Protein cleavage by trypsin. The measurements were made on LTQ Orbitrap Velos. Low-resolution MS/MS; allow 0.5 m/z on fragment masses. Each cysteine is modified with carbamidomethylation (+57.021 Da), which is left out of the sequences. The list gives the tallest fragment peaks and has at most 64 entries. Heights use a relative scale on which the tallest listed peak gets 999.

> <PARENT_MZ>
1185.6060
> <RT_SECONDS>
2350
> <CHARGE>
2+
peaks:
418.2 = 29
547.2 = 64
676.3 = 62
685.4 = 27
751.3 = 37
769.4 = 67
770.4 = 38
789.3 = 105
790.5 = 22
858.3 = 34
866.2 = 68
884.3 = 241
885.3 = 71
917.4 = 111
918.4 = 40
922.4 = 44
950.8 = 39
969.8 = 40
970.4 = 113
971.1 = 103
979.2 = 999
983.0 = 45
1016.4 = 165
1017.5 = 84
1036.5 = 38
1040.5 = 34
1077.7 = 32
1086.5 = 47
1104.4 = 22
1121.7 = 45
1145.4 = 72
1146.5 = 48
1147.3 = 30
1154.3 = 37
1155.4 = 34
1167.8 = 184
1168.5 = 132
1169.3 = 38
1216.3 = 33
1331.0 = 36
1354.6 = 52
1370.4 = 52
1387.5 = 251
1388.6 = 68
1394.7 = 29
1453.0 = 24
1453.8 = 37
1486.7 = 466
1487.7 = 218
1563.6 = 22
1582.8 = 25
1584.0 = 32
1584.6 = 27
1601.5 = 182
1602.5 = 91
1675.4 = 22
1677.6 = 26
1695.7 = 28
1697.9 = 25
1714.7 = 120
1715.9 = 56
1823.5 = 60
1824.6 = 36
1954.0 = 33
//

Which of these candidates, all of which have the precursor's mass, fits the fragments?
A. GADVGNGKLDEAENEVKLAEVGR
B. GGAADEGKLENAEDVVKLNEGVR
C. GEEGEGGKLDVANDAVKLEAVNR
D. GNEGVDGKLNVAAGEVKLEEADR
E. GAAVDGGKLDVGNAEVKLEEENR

E, namely GAAVDGGKLDVGNAEVKLEEENR.

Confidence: 99%
Identified fragments: 418.2 [y3] | 547.2 [y4] | 676.3 [y5] | 789.3 [y6] | 917.4 [y7] | 1016.4 [y8] | 1145.4 [y9] | 1216.3 [y10] | 1387.5 [y12] | 1486.7 [y13] | 1601.5 [y14] | 1714.7 [y15] | 979.2 [y18²⁺] | 1036.5 [y19²⁺] | 1121.7 [y21²⁺] | 769.4 [b9] | 884.3 [b10] | 1040.5 [b12] | 1154.3 [b13] | 1354.6 [b15] | 1370.4 [y12-NH3] | 1584.6 [y14-NH3] | 751.3 [b9-H2O] | 866.2 [b10-H2O] | 1563.6 [b17-H2O] | 1677.6 [b18-NH3] | 970.4 [y18-H2O²⁺ or y18-NH3²⁺] | 770.4 [b9 isotope] | 885.3 [b10 isotope] | 918.4 [y7 isotope] | 1017.5 [y8 isotope] | 1146.5 [y9 isotope] | 1155.4 [b13 isotope] | 1388.6 [y12 isotope] | 1487.7 [y13 isotope] | 1602.5 [y14 isotope]